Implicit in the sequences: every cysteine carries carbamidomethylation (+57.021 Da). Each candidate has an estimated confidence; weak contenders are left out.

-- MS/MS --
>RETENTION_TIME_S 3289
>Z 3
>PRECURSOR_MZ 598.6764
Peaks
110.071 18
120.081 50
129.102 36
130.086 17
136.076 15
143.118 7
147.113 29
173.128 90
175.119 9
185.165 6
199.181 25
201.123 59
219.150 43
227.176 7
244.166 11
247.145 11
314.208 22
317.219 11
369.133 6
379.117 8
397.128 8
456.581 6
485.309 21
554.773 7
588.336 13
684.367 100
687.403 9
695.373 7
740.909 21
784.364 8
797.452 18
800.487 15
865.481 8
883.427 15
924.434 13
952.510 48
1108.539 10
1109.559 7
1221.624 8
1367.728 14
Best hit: TVIIPTENRGEVPAGLK
Confidence: 90%
Error: +1.5 ppm
Explained intensity: 57%
Source protein: endopeptidase La (lonC, A0A857DKA6)
Protein positions: 603-619
Organism: Dehalobacter restrictus
Order not shown by the fragments: T1-V2, P5-V12, P13-A14, G15-L16
Annotated peaks: y13^2 684.37, a2 173.13, b2 201.12, y1-H2O 129.10, y1 147.11, internal-II-CO 199.18, b3 314.21, y14^2 740.91, y5 485.31, y15^2 797.45, y1-NH3 130.09, y13 1367.73, y3 317.22, b13-NH3^2 695.37, internal-II 227.18

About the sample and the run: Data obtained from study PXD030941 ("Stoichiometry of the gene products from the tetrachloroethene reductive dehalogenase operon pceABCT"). The sample was sourced from Dehalobacter restrictus. Cleavage enzyme: trypsin. Precursors were fragmented using HCD; instrument: Orbitrap Exploris 480.